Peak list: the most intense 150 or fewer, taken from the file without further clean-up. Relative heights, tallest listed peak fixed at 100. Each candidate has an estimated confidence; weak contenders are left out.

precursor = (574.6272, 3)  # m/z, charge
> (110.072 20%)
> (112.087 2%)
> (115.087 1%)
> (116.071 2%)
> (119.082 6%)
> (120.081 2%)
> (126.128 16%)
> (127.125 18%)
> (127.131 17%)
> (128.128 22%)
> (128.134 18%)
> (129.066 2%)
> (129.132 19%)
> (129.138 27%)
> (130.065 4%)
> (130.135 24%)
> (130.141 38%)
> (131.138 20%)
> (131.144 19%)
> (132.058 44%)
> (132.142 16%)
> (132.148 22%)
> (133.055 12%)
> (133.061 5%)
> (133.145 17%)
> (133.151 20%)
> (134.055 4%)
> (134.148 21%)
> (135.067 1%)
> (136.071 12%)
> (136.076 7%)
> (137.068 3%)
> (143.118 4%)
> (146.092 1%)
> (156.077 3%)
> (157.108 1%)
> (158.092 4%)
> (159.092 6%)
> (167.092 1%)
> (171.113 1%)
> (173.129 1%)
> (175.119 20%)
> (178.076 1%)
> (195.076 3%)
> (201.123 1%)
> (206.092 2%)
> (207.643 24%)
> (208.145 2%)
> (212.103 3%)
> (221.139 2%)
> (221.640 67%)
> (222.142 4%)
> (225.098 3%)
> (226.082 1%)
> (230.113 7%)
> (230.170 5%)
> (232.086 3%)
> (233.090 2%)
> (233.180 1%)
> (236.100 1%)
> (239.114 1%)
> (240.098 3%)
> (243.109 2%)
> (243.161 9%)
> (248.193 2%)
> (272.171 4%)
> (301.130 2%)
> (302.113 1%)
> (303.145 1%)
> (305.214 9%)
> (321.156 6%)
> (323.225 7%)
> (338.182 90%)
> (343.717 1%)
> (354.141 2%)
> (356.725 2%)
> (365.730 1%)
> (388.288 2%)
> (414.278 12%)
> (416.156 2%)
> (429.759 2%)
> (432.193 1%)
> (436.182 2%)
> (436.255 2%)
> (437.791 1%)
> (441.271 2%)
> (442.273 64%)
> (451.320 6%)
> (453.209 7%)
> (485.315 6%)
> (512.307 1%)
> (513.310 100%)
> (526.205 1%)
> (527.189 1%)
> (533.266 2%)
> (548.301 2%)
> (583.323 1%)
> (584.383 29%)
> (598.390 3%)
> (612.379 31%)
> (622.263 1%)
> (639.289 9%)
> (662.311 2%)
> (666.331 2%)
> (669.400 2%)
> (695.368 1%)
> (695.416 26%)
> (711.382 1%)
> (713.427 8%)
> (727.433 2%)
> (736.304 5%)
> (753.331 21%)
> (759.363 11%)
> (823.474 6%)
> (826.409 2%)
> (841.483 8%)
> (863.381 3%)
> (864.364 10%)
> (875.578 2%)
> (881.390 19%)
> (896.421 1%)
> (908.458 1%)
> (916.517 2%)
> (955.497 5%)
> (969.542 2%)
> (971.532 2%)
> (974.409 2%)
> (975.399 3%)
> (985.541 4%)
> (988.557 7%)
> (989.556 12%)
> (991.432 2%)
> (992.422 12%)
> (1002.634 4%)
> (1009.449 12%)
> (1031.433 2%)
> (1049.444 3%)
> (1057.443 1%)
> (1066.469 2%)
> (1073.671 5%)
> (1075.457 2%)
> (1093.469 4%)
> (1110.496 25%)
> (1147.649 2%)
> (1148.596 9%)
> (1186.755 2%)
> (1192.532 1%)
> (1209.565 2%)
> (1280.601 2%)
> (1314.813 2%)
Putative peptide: [TMTpro]-HAVTQQNWDYR (firm, 99%)
Precursor mass error: -0.5 ppm
Share of listed intensity explained: 77%
Protein match: DDB1- and CUL4-associated factor 11 (DCAF11, A0A9F2R4Q6)
Species: Python bivittatus
Neutral mass: 1720.860 Da
What each peak is:
H immonium 110.07
R-NH3 immonium 112.09
reporter ion 126.13
reporter ion 127.13
reporter ion 127.13
reporter ion 128.13
reporter ion 128.13
reporter ion 129.13
reporter ion 129.14
reporter ion 130.14
reporter ion 130.14
reporter ion 131.14
reporter ion 131.14
reporter ion 132.14
reporter ion 132.15
reporter ion 133.15
reporter ion 133.15
reporter ion 134.15
Y immonium 136.08
int AV-CO 143.12
y1-H2O 157.11
y1-NH3 158.09
W immonium 159.09
int AV 171.11
int VT-CO 173.13
y1 175.12
int VT 201.12
int TQ-H2O 212.10
b1(2+) 221.64
b1(2+) 13C 222.14
int TQ 230.11
int QN 243.11
int NW 301.13
int WD 302.11
cleaved tag 305.21
y2-NH3 321.16
y2 338.18
a1 414.28
int NWD 416.16
y6-H2O(2+) 432.19
y3-NH3 436.18
b1 442.27
y3 453.21
a2 485.32
b2 513.31
a3 584.38
b3 612.38
y4-NH3 622.26
y4 639.29
b4-H2O 695.42
b4 713.43
y5-NH3 736.30
y5 753.33
b5-H2O 823.47
b5 841.48
y6-H2O 863.38
y6-NH3 864.36
y6 881.39
b6 969.54
y7-H2O 991.43
y7-NH3 992.42
y7 1009.45
y8-NH3 1093.47
y8 1110.50
y9-NH3 1192.53
y9 1209.57
y10 1280.60

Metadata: This one is from Python bivittatus. The sample: material: heart ventricle tissue; mixed: pooled feeding timepoints (TMT multiplex). The digesting enzyme was trypsin. Data were collected on Q Exactive HF-X. Note that fragments of known charge are reported as if singly charged.